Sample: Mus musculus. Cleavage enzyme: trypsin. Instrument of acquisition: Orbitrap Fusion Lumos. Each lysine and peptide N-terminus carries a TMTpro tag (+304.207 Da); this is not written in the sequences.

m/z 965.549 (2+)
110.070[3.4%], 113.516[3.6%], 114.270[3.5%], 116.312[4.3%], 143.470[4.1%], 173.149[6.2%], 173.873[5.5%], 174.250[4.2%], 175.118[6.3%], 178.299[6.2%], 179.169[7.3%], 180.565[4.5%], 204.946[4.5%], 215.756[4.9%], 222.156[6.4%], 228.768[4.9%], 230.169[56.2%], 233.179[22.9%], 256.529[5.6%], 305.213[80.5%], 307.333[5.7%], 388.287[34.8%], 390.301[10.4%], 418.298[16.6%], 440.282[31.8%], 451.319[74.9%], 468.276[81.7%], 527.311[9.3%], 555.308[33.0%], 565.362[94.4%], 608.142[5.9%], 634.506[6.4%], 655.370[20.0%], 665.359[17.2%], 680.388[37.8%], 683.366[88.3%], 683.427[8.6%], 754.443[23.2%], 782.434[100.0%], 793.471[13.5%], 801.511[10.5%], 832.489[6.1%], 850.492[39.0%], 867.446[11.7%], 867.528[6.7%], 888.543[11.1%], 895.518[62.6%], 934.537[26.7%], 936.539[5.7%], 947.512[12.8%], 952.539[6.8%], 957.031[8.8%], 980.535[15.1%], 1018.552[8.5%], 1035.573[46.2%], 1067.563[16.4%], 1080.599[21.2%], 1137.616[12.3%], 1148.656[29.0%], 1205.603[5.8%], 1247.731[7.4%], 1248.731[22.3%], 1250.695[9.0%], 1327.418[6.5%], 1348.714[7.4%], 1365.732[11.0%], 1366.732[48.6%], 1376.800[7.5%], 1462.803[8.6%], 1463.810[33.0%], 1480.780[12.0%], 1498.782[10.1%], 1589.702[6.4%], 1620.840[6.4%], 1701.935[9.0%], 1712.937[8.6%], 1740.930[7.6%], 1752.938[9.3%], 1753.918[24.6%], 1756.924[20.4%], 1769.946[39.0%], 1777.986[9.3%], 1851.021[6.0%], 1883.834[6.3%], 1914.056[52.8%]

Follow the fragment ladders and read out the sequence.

A precursor at m/z 965.549 with charge 2+ means a neutral mass of 1929.083 Da.

y ions, from the C-terminus, starting at water plus a proton (19.018):
y1 451.319: +432.301 = K(+304.21)
y2 565.362: +114.043 = N
y3 680.388: +115.026 = D
y4 793.471: +113.083 = L/I
y5 850.492: +57.021 = G
y7 1035.573: +185.081 = a gap, perhaps A + N, or G + Q
y8 1148.656: +113.083 = L/I
y9 1247.731: +99.075 = V
y11 1462.803: +215.072 = a gap, perhaps N + T, or Q + S
From: last y ion; to: whole peptide (MH+); difference: 467.29 = Y with the terminal +304.21

b ions in order from the N-terminus, measured from a proton (1.007):
b1 468.276: +467.269 = Y with the terminal +304.21
b2 555.308: +87.032 = S
b3 683.366: +128.058 = Q
b4 782.434: +99.068 = V
b5 895.518: +113.084 = L/I
b7 1080.599: +185.081 = a gap, perhaps A + N, or G + Q
b8 1137.616: +57.017 = G
b9 1250.695: +113.079 = L/I
b10 1365.732: +115.037 = D
Difference between MH+ less water and the last b ion: 546.35 = a gap, perhaps K(+304.21) + N

Putting the steps together: YSQVL[gap 185.081]GLDNK. This is not a full sequence. Any L could be I.

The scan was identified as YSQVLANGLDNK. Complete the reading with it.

185.081: AN, 185.080 by calculation
Whole peptide: calculated 1929.082 Da, measured 1929.083.

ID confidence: very strong, 99%
Assignments: 782.43 (b4), 565.36 (y2), 683.37 (b3), 468.28 (b1), 305.21 (tag ion), 451.32 (y1), 895.52 (b5), 1035.57 (y7), 850.49 (y5), 680.39 (y3), 555.31 (b2), 440.28 (a1), 1148.66 (y8), 754.44 (a4), 1080.60 (b7), 655.37 (a3), 665.36 (b3-H2O), 793.47 (y4), 947.51 (y6-NH3), 1137.62 (b8), 1365.73 (b10), 527.31 (a2), 1250.70 (b9), 957.03 (p-NH3(2+)), 1462.80 (y11), 1018.55 (y7-NH3), 1348.71 (b10-NH3), 1247.73 (y9), 867.53 (a5), 832.49 (y5-H2O)